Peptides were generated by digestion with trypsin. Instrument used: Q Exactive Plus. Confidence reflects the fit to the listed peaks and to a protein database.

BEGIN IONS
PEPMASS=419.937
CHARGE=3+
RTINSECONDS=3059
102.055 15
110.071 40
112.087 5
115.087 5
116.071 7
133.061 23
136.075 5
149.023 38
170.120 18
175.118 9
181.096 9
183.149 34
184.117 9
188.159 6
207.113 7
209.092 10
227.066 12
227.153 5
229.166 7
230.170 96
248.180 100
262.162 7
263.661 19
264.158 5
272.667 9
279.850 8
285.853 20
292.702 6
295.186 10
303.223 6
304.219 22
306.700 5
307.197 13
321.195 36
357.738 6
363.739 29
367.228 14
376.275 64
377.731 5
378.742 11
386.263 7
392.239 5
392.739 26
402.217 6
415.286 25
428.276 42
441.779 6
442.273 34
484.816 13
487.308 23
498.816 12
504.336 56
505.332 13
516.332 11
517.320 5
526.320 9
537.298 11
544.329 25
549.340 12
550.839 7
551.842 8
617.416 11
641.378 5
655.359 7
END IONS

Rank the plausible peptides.
GK[TMT6plex]EPIQK[TMT6plex]
How sure: strong, 95%

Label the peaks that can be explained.
102.055: imm(E)
230.170: tag ion
263.661: b3-H2O++
264.158: b3-NH3++
272.667: b3++
321.195: b4++
357.738: y4++
376.275: y1
377.731: b5++
415.286: b2
487.308: y2-NH3
504.336: y2
516.332: a3
526.320: b3-H2O
544.329: b3
617.416: y3
641.378: b4

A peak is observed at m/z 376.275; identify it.
m/z 376.275 represents y1, namely the last residue (K), charge 1+.

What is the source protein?
Ig-like domain-containing protein (A0A8C0Q611), residues 267 to 273; the same sequence is also encoded elsewhere (other genes: 9).

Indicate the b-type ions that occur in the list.
b2, b3, b4 and b5.

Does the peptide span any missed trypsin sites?
No cut occurred after K2, so the count is 1.